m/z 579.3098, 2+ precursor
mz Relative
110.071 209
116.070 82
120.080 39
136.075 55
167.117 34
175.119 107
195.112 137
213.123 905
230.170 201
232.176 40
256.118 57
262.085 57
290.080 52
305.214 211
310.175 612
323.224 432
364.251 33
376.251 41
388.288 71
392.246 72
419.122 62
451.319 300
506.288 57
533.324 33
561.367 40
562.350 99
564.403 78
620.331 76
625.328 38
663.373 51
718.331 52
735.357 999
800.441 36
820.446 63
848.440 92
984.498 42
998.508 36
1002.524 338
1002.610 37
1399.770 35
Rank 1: (+304.21)-SNNDIPPP [0.99]
Modifications: a TMTpro tag on the N-terminus
Intensity explained: 56%
Backbone bonds with an ion: 7 of 7
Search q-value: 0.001
Protein's organism: Mus musculus
Observed mass: 1156.605 Da
Residues the ladder does not order: none
Fragment ions:
- 116.070: y1
- 195.112: y2-H2O
- 213.123: y2
- 305.214: intact tag
- 310.175: y3
- 364.251: a1
- 392.246: b1
- 506.288: b2
- 620.331: b3
- 718.331: b4-NH3
- 735.357: b4
- 820.446: a5
- 848.440: b5

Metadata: Sample species: Mus musculus. Cleaved with trypsin. Data acquired on Orbitrap Fusion Lumos.